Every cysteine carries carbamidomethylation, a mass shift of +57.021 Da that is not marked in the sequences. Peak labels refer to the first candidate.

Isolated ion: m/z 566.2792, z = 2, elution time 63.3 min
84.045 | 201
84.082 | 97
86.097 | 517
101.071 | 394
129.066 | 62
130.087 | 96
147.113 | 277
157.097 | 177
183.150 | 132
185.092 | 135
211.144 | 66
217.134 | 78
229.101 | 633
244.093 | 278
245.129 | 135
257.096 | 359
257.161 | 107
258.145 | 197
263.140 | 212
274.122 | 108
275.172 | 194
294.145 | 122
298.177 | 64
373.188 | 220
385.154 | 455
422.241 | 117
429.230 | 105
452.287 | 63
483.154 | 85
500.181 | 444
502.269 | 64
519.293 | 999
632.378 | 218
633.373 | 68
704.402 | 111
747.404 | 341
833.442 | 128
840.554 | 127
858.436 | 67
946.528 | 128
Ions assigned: 147.11 = y1+ | 275.17 = y2+ | 422.24 = y3+ | 519.29 = y4+ | 632.38 = y5+ | 747.40 = y6+ | 858.44 = y7+ | 274.12 = b2+ | 385.15 = b3+ | 500.18 = b4+ | 130.09 = y1-NH3+ | 257.16 = y2-H2O+ | 258.15 = y2-NH3+ | 502.27 = y4-NH3+ | 483.15 = b4-NH3+ | 183.15 = int(LP-CO) | 211.14 = int(LP) | 217.13 = int(PF-CO) | 245.13 = int(PF) | 373.19 = int(PFQ) | 84.05 = imm. Q-NH3 | 84.08 = imm. K-NH3 | 86.10 = imm. L/I | 101.07 = imm. Q
Hits:
- CLQ(-17.03)DLPFQK, 0.75
Measured neutral mass: 1130.544 Da

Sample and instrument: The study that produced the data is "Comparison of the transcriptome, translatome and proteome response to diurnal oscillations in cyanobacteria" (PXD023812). The biological material was derived from Synechocystis sp. PCC 6803 substr. GT-I. Protein digestion was performed with trypsin. The measurements used Q Exactive HF as the mass spectrometer and HCD for fragmentation.